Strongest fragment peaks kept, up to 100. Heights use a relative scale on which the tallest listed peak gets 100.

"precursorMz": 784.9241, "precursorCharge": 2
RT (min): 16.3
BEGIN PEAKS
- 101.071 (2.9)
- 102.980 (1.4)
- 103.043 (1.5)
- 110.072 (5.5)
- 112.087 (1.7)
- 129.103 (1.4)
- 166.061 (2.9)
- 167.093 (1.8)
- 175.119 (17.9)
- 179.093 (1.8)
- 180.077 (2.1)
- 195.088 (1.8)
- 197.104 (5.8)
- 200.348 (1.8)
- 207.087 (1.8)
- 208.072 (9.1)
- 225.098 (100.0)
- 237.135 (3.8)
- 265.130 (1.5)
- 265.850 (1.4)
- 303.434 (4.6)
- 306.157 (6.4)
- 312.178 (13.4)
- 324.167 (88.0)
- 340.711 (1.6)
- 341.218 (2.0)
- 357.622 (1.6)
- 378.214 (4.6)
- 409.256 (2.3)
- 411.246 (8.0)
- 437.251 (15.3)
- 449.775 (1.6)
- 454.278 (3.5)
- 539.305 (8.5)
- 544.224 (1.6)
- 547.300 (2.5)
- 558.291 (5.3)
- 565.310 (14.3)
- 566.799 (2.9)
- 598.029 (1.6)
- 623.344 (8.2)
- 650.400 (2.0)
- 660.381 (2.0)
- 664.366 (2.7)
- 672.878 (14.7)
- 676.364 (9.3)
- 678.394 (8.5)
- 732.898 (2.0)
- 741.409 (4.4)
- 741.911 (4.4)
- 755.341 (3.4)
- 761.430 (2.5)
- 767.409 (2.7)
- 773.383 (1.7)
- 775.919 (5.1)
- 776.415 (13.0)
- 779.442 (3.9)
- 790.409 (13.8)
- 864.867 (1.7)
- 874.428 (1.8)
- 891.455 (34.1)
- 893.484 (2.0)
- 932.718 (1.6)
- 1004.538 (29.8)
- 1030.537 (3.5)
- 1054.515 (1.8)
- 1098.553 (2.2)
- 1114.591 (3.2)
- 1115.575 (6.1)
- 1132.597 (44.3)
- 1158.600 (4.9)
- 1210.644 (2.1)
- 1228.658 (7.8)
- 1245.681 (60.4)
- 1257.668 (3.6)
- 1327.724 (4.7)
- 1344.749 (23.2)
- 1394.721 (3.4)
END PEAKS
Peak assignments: 175.12 y1, 312.18 y2, 411.25 y3, 539.31 y4, 676.36 y5, 790.41 y6, 891.46 y7, 1004.54 y8, 1132.60 y9, 566.80 y9²⁺, 1245.68 y10, 623.34 y10²⁺, 1344.75 y11, 672.88 y11²⁺, 741.41 y12²⁺, 225.10 b2, 324.17 b3, 437.25 b4, 565.31 b5, 678.39 b6, 779.44 b7, 893.48 b8, 1030.54 b9, 1158.60 b10, 1257.67 b11, 1394.72 b12, 773.38 y6-NH3, 874.43 y7-NH3, 1114.59 y9-H2O, 1115.58 y9-NH3, 558.29 y9-NH3²⁺, 1228.66 y10-NH3, 1327.72 y11-NH3, 664.37 y11-NH3²⁺, 732.90 y12-NH3²⁺, 207.09 b2-H2O, 306.16 b3-H2O, 547.30 b5-H2O, 660.38 b6-H2O, 761.43 b7-H2O, 197.10 a2, 409.26 a4, 650.40 a6, 775.92 prec-H2O²⁺, 776.42 prec-NH3²⁺, 237.14 int(HV), 341.22 int(VLQ), 101.07 immonium Q, 110.07 immonium H, 112.09 immonium R-NH3, 741.91 y12²⁺+i
Suggested sequence: SHVLQLTNHQVHR
Estimated probability: 99%
Modified residues: none
Elemental formula: C67H109N25O19
Monoisotopic mass: 1567.8332 Da
Error: +0.3 ppm
Explained intensity: 91%
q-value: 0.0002
Neutral mass: 1567.834 Da
Order not fixed by the main ion series: none

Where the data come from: The protease used was trypsin. The mass spectrometer used for acquisition was Q Exactive HF-X.